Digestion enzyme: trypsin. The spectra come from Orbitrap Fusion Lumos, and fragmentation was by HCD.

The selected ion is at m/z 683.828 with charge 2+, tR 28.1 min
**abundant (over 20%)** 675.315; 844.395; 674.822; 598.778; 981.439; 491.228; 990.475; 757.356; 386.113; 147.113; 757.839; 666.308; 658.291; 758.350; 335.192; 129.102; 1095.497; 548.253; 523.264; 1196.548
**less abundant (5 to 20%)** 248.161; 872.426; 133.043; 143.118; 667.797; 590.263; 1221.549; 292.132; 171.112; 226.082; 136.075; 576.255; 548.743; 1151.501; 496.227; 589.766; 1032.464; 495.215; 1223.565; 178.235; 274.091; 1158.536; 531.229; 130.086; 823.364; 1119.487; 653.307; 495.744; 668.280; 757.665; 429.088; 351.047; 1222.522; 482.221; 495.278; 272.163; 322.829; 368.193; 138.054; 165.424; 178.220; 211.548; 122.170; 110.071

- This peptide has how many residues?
  Residues: 12.

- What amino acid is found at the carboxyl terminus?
  Lysine, i.e. K.

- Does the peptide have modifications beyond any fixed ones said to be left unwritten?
  Yes, the peptide has carbamidomethylation on C9.

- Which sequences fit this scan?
  GLTNHSVYC[Carbamidomethyl]STK, probability 99%

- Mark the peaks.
  147.113: y1
248.161: y2
335.192: y3
495.215: y4
658.291: y5
757.356: y6
844.395: y7
981.439: y8
491.228: y8(2+)
1095.497: y9
548.253: y9(2+)
1196.548: y10
598.778: y10(2+)
171.112: b2
272.163: b3
523.264: b5
872.426: b8
1032.464: b9
1119.487: b10
129.102: y1-18
130.086: y1-17
482.221: y8-18(2+)
589.766: y10-18(2+)
590.263: y10-17(2+)
368.193: b4-18
143.118: a2
674.822: parent-18(2+)
675.315: parent-17(2+)
110.071: imm H
133.043: imm C(cam)
136.075: imm Y